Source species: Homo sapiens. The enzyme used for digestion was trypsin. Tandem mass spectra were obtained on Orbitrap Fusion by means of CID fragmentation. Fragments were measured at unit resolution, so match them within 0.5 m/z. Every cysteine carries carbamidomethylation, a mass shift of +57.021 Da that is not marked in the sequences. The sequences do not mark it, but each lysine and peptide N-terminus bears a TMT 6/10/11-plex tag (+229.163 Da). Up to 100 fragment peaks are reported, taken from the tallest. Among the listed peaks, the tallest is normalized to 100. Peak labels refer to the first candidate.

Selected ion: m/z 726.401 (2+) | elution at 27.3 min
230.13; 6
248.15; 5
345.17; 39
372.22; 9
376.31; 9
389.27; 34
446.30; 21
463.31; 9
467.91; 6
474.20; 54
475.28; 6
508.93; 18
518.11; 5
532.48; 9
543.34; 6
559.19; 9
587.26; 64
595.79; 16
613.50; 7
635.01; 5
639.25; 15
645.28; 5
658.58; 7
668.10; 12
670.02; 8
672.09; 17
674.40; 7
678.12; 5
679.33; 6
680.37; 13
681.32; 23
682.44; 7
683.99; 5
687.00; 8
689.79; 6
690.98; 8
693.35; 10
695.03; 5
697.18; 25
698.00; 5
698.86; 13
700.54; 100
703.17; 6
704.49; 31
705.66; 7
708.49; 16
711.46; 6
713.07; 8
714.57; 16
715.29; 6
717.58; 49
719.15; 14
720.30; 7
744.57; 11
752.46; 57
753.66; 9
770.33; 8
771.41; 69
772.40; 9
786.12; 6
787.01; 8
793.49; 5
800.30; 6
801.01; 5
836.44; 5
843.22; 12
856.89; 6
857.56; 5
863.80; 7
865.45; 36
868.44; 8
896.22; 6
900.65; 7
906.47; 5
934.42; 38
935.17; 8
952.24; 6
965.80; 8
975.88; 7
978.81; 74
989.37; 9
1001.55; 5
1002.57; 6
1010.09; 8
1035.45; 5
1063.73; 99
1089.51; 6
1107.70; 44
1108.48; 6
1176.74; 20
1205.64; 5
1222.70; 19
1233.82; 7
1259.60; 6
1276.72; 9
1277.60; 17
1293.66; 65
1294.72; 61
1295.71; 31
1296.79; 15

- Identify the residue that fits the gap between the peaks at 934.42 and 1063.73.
  The residue matching the gap of 129.31 is glutamate (E), residue mass 129.04.

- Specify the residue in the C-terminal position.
  Residue: arginine (R).

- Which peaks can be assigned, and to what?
  389.27 -> y3+ +LTR; 518.11 -> y4+ +E; 681.32 -> y5+ +Y; 752.46 -> y6+ +A; 865.45 -> y7+ +I; 978.81 -> y8+ +L; 1107.70 -> y9+ +E; 345.17 -> b1+ +D; 474.20 -> b2+ +E; 587.26 -> b3+ +L; 700.54 -> b4+ +I; 771.41 -> b5+ +A; 934.42 -> b6+ +Y; 1063.73 -> b7+ +E; 1176.74 -> b8+ +L; 1277.60 -> b9+ +T; 372.22 -> y3-NH3+; 1089.51 -> y9-H2O+; 1259.60 -> b9-H2O+; 446.30 -> a2+; 559.19 -> a3+; 906.47 -> a6+; 717.58 -> prec-H2O++; 475.28 -> b2+ isotope; 753.66 -> y6+ isotope; 772.40 -> b5+ isotope

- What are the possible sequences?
  DELIAYELTR - 99%

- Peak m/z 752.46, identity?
  m/z 752.46: y6+, the last 6 residues (AYELTR), charge 1+.

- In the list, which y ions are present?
  y3, y4, y5, y6, y7, y8 and y9.

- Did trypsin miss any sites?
  Missed cleavages: none.